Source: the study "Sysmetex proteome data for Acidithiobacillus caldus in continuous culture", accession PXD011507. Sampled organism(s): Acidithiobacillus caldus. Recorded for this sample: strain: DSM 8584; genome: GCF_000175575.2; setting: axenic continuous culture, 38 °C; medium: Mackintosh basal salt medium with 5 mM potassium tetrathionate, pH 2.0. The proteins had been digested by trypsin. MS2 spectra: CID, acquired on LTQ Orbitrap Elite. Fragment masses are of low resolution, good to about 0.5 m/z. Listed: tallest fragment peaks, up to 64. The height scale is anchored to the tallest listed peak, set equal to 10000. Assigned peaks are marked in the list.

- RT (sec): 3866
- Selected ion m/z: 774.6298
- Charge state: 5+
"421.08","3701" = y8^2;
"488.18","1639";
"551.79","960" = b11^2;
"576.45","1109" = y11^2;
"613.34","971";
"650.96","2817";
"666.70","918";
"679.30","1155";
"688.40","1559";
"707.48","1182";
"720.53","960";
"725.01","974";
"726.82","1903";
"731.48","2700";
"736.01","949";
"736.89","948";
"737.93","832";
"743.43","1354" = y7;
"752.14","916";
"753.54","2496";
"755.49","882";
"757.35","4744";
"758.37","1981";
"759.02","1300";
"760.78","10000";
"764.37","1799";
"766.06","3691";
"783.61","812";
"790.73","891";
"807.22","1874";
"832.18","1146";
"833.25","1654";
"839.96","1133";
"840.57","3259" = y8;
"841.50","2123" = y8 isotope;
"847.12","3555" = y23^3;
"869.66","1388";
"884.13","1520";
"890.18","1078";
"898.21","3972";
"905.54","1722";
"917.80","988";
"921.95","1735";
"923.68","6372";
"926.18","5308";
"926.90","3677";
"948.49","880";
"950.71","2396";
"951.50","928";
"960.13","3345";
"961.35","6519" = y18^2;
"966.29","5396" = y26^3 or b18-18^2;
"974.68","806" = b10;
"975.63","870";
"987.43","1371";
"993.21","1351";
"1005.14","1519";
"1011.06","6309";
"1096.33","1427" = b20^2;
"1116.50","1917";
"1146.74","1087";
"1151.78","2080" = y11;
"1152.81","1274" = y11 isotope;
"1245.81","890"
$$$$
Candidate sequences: {"APIDKPVGPVQTQFGYHIIEVQATKPLTPPPLSAMK": "90%"}
Modified residues: none
Theoretical neutral mass: 3868.0961 Da
Precursor error: +4.3 ppm
Cleavages seen: 8 of 35
Precursor neutral mass: 3868.113 Da